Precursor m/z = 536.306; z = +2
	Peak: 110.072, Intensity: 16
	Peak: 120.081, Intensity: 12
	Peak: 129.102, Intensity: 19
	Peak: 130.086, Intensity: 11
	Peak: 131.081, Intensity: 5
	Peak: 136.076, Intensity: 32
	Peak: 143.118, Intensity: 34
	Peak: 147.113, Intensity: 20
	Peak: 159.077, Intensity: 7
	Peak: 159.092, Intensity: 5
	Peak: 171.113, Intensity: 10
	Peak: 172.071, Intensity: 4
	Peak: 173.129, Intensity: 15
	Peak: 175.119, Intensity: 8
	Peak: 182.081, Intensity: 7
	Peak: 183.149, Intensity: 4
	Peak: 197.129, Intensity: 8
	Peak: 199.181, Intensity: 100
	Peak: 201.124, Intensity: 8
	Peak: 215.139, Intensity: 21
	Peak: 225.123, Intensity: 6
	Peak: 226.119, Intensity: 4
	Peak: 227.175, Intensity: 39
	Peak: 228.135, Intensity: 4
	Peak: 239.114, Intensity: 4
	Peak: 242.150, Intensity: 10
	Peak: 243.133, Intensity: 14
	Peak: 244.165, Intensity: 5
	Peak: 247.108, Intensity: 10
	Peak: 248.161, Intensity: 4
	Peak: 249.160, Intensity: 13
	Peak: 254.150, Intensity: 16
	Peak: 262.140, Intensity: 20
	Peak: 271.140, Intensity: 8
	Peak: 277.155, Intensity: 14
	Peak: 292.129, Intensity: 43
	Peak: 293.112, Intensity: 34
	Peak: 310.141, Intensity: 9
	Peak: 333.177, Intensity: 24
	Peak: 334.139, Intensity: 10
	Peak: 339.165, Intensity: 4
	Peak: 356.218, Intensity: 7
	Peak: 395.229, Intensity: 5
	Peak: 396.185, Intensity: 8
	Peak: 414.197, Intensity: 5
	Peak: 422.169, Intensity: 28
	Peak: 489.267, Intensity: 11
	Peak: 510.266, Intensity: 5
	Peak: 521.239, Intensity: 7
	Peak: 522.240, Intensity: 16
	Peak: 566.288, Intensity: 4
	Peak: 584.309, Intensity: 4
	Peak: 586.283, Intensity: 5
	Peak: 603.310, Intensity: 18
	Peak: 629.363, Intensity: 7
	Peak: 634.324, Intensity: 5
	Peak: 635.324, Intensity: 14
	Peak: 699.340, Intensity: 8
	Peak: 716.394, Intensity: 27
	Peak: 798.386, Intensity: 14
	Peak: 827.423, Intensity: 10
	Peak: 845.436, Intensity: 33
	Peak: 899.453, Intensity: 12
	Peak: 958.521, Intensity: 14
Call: ILEINGVADK
Estimated probability: 99%
Mods: none
Chemical formula: C47H82N12O16
Theoretical neutral mass: 1070.5972 Da
Backbone bonds with an ion: 8 of 9
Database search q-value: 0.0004
Precursor neutral mass: 1070.597 Da
Order taken from the database: G6-V7
Fragment assignments:
129.102 y1-H2O
130.086 y1-NH3
147.113 y1
199.181 a2
227.175 b2
228.135 internal GVA
262.140 y2
271.140 internal NGV
333.177 y3
356.218 b3
414.197 internal EING
489.267 y5
586.283 y6-NH3
603.310 y6
716.394 y7
827.423 y8-H2O
845.436 y8
958.521 y9

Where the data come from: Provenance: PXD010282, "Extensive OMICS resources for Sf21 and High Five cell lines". The study covers Spodoptera frugiperda and Trichoplusia ni. The sample: strain: Sf21; material: cells; extract: tryptic peptides, high pH reversed-phase prefractionated; method: MaxQuant Andromeda peak list, HCD FTMS. Cleaved with trypsin. Fragment m/z values are singly charged equivalents where a charge could be assigned, and as recorded otherwise.